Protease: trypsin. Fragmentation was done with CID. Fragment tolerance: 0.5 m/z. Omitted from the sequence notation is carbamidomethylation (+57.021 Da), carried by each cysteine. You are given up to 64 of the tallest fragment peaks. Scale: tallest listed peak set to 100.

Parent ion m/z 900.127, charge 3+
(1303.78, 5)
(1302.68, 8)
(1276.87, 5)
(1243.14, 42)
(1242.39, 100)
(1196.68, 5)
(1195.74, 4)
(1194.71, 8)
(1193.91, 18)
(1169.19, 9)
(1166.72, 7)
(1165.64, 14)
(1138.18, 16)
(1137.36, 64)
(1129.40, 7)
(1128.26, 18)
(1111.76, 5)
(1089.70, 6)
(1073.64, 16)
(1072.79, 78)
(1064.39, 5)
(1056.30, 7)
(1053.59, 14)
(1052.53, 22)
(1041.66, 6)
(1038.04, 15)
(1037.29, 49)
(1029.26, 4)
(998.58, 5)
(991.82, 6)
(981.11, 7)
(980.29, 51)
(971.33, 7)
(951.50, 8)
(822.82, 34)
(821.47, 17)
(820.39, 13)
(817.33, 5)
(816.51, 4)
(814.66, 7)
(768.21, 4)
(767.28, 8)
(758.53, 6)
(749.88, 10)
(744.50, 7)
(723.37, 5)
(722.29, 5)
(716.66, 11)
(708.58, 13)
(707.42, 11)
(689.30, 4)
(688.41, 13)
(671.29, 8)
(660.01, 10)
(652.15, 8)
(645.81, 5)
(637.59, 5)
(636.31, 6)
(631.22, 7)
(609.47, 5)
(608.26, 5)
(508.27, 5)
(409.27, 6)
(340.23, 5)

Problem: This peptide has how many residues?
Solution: 24 residues in total.

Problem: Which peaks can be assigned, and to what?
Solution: y5 (636.31), y6 (707.42), y7 (820.39), y8 (951.50), y9 (1052.53), y10 (1165.64), y11 (1302.68), y11^2+ (652.15), y12^2+ (708.58), y14^2+ (821.47), y17^2+ (980.29), y18^2+ (1037.29), y19^2+ (1072.79), y20^2+ (1137.36), y21^2+ (1193.91), y22^2+ (1242.39), b14^2+ (767.28), b23^2+ (1276.87), y20-18^2+ (1128.26), b6-18 (608.26), b7-18 (722.29), b7-17 (723.37), y9 iso1 (1053.59), y10 iso1 (1166.72), y11 iso1 (1303.78)

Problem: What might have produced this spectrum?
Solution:
* NTPLEANYPGPELHLTMLANLFDK (confidence 99%)